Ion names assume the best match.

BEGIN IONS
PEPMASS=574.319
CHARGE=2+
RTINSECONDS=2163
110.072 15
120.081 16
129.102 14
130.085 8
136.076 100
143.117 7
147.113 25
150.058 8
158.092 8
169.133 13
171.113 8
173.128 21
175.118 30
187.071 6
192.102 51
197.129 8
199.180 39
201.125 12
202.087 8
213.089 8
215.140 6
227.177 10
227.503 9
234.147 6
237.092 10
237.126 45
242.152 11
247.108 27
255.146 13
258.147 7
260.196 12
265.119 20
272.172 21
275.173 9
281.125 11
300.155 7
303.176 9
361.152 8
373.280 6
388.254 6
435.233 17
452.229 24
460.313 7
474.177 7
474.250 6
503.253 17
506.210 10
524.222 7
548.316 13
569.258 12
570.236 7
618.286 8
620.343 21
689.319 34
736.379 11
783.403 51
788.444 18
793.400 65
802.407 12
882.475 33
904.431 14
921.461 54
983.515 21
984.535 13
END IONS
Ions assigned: 136.08 = immonium Y, 793.40 = y7, 921.46 = y8, 199.18 = a2, 175.12 = y1, 272.17 = y2, 435.23 = y3, 904.43 = y8-NH3, 548.32 = y4, 255.15 = y2-NH3, 736.38 = y6, 227.18 = b2, 158.09 = y1-NH3
Shortlist: {"LLQGGMLYPR": "99%"}
Formula: C52H86N14O13S | Matched intensity: 35% | Backbone bonds with an ion: 7 of 9 | Protein: Beta-glucuronidase (GUSB, A3KMY8) | Taxon: Bos taurus | Observed mass: 1146.623 Da | Peptide ends: one end was not made by the enzyme

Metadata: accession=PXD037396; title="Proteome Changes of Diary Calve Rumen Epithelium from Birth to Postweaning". Source species: Bos taurus. Conditions of this sample: strain: Holstein; material: rumen epithelium. The sample was digested using trypsin. The mass spectrometer used was Q Exactive HF, with HCD as the fragmentation method.